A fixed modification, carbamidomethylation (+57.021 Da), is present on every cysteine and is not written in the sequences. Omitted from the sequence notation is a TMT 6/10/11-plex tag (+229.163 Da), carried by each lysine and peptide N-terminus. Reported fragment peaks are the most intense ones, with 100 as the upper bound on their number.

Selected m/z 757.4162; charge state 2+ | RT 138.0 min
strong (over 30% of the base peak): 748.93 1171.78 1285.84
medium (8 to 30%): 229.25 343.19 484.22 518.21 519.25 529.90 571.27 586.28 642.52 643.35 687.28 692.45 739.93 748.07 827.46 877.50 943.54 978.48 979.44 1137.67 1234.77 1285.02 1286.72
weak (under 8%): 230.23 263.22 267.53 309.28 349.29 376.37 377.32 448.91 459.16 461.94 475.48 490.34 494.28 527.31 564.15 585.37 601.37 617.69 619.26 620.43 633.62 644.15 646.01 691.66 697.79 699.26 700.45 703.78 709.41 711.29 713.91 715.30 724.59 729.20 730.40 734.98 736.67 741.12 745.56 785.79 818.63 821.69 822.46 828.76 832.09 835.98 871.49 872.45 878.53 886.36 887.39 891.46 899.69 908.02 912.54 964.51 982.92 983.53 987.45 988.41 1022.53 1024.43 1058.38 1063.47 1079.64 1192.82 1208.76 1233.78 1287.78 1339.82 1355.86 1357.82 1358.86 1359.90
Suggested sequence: DLIAGQCALNPL (99%)
Mods: only the fixed ones | Calculated monoisotopic mass: 1512.8173 Da | Precursor error: +0.4 ppm | Intensity explained: 37% | Backbone bonds with an ion: 6 of 11 | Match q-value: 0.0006 | From protein: Lactate dehydrogenase (PAPYR_7734, A0ABQ8UGB2) | Protein positions: 309-320 | Protein's organism: Paratrimastix pyriformis | Neutral mass: 1512.818 Da | Peptide ends: one end was not made by the enzyme | Order not fixed by the main ion series: D1-I3, G5-Q6, A8-L9, P11-L12
Peak assignments: y2 229.25, y3 343.19, y5 527.31, y6 687.28, y8 872.45, y9 943.54, b3 571.27, b4 642.52, b6 827.46, b7 987.45, b9 1171.78, b10 1285.84, b4+i 643.35, b7+i 988.41, b10+i 1286.72

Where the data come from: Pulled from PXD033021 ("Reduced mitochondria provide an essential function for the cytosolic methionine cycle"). The sample was obtained from Paratrimastix pyriformis. Recorded for this sample: material: cells; tmt channels: differential centrifugation subcellular fractions (LOPIT). Proteolysis: trypsin. How were the spectra acquired? On Orbitrap Fusion, using CID. Fragments were measured at unit resolution, so match them within 0.5 m/z.